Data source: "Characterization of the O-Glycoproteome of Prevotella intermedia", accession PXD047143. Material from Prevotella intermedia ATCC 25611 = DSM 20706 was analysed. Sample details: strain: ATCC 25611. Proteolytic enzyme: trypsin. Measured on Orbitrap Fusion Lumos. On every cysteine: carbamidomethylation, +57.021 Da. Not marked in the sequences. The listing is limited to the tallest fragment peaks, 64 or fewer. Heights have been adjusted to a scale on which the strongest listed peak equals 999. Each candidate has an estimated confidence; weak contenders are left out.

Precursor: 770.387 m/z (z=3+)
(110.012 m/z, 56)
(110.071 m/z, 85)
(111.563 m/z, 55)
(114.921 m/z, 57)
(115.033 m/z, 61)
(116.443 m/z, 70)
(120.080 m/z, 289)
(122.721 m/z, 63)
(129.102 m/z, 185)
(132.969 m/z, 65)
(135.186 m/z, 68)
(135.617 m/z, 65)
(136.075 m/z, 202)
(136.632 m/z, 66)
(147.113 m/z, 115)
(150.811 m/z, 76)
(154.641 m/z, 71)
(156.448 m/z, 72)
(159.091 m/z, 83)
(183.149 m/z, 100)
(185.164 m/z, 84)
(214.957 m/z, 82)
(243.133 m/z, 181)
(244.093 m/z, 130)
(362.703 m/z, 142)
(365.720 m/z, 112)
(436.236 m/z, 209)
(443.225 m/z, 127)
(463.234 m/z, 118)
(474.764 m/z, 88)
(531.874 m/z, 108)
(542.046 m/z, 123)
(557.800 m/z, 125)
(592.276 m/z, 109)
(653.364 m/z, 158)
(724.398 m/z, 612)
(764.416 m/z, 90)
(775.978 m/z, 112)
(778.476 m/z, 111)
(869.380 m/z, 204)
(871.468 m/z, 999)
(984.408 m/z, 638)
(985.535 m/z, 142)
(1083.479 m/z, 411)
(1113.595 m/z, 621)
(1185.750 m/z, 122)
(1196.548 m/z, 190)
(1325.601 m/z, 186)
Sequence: KGDAAPIAFIELVDYNENMAK (confidence 99%)
Modified residues: none | Monoisotopic mass: 2308.1409 Da | Cleavages seen: 12 of 20 | Protein's organism: Prevotella intermedia
Labelled peaks:
  147.113 y1
  463.234 y4
  592.276 y5
  869.380 y7
  984.408 y8
  1083.479 y9
  1196.548 y10
  1325.601 y11
  443.225 b5
  653.364 b7
  724.398 b8
  362.703 b8++
  871.468 b9
  436.236 b9++
  1113.595 b11
  129.102 y1-H2O
  243.133 internal-IE
  244.093 internal-NE
  120.080 imm. F
  136.075 imm. Y